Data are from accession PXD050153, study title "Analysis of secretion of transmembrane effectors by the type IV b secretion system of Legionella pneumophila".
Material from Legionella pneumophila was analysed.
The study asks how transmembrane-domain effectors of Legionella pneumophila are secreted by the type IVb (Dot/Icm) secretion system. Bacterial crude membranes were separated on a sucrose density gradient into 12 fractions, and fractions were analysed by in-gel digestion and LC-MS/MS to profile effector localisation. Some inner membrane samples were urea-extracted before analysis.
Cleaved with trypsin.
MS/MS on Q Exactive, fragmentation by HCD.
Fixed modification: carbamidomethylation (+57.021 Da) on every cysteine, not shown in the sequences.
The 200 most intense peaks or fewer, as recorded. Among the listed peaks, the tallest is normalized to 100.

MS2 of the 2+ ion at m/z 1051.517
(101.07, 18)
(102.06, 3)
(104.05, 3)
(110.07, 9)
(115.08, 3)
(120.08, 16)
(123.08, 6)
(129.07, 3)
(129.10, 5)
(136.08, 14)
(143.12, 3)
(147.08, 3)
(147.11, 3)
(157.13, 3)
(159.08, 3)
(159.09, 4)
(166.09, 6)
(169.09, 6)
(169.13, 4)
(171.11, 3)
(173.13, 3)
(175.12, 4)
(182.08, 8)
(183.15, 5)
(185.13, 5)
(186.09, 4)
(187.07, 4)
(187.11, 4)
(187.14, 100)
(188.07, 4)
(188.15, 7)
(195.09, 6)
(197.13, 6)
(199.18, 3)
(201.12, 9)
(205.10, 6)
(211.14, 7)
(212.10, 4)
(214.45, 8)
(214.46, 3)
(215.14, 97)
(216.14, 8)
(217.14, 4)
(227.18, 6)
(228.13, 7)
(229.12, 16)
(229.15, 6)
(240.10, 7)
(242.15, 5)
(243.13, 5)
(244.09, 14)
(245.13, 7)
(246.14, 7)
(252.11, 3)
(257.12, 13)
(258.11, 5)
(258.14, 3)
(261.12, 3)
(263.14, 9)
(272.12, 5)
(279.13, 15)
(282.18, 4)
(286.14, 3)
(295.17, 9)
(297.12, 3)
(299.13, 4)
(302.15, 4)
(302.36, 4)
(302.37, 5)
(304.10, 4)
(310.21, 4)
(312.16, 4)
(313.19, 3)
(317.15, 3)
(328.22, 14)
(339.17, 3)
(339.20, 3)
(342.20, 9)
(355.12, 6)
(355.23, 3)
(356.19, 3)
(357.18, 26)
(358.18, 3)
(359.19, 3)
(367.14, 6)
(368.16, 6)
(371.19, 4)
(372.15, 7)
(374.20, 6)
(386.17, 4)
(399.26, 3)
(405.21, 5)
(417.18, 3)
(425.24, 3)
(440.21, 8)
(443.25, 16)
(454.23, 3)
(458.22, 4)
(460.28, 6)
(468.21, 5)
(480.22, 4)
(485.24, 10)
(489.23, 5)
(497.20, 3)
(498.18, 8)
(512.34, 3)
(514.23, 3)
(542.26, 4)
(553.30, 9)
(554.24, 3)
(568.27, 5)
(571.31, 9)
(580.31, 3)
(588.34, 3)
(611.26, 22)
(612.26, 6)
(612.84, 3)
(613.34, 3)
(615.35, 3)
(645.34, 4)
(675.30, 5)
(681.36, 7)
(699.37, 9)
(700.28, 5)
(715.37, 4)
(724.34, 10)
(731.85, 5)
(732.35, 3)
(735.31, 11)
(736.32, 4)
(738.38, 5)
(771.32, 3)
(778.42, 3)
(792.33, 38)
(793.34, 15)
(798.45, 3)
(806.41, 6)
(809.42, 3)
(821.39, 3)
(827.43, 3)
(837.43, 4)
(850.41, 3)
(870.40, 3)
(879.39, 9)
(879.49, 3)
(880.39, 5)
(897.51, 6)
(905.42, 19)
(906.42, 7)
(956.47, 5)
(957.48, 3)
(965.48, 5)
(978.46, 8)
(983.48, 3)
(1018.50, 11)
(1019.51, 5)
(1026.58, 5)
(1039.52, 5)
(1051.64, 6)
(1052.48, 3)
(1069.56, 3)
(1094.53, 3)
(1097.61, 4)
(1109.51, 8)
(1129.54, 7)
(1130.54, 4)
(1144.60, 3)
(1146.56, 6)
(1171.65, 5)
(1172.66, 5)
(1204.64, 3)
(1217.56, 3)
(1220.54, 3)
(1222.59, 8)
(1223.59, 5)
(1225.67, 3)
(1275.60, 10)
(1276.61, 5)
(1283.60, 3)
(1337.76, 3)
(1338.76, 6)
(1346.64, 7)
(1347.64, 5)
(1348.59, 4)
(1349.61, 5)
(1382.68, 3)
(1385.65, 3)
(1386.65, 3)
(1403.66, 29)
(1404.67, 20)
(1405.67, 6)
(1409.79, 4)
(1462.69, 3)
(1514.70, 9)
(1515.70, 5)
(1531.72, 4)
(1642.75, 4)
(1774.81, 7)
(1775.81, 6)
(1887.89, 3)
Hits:
1. TILDQQGAEQLLGHGDMLY | 0.99
Mods: none | Formula: C91H144N24O31S | Matched intensity: 60% | Bonds covered: 14 of 18 | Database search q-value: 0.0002 | Observed mass: 2101.019 Da
Peak identities: 187.14 (a(2)+) | 215.14 (b(2)+) | 792.33 (y(7)+) | 1403.66 (y(13)+) | 357.18 (internal LDQ) | 1404.67 (y(13)+ isotope) | 905.42 (y(8)+) | 101.07 (imm Q) | 443.25 (b(4)+) | 229.12 (internal LD) | 793.34 (y(7)+ isotope) | 328.22 (b(3)+) | 244.09 (internal DQ) | 136.08 (imm Y) | 257.12 (internal QQ) | 1018.50 (y(9)+) | 735.31 (y(6)+) | 1275.60 (y(11)+) | 485.24 (internal LDQQ) | 571.31 (b(5)+) | 699.37 (b(6)+) | 1514.70 (y(14)-NH3+) | 553.30 (b(5)-H2O+) | 342.20 (internal ILD) | 110.07 (imm H) | 201.12 (internal LD-CO) | 879.39 (y(16)-NH3++) | 295.17 (y(2)+) | 182.08 (y(1)+) | 216.14 (b(2)+ isotope) | 906.42 (y(8)+ isotope) | 372.15 (internal DQQ) | 681.36 (b(6)-H2O+) | 1129.54 (y(10)-NH3+) | 1346.64 (y(12)+) | 188.15 (a(2)+ isotope) | 245.13 (internal ML) | 240.10 (internal EQ-H2O) | 1774.81 (y(16)+) | 197.13 (b(2)-H2O+) | 227.18 (internal IL) | 367.14 (internal GHGD) | 1146.56 (y(10)+) | 1405.67 (y(13)+ 2nd isotope) | 195.09 (internal GH) | 1775.81 (y(16)+ isotope) | 1276.61 (y(11)+ isotope) | 1347.64 (y(12)+ isotope) | 242.15 (internal QL) | 1019.51 (y(9)+ isotope) | 956.47 (b(9)+) | 1515.70 (y(14)-NH3+ isotope) | 738.38 (b(7)-H2O+) | 258.11 (internal EQ) | 386.17 (internal QGAE) | 310.21 (b(3)-H2O+) | 186.09 (internal QG) | 217.14 (internal ML-CO) | 371.19 (internal EQL) | 304.10 (internal GDM) | 736.32 (y(6)+ isotope) | 1642.75 (y(15)-NH3+) | 1130.54 (y(10)-NH3+ isotope) | 1531.72 (y(14)+) | 957.48 (b(9)+ isotope) | 425.24 (b(4)-H2O+) | 821.39 (y(15)-H2O++) | 199.18 (internal IL-CO) | 809.42 (b(8)-H2O+) | 171.11 (internal LG) | 104.05 (imm M) | 102.06 (imm E) | 355.23 (internal QLL) | 1887.89 (y(17)+) | 1385.65 (y(13)-H2O+) | 1386.65 (y(13)-H2O+ isotope) | 358.18 (internal LDQ isotope) | 143.12 (internal LG-CO) | 417.18 (internal GDML) | 129.07 (internal GA) | 252.11 (internal GHG) | 827.43 (b(8)+)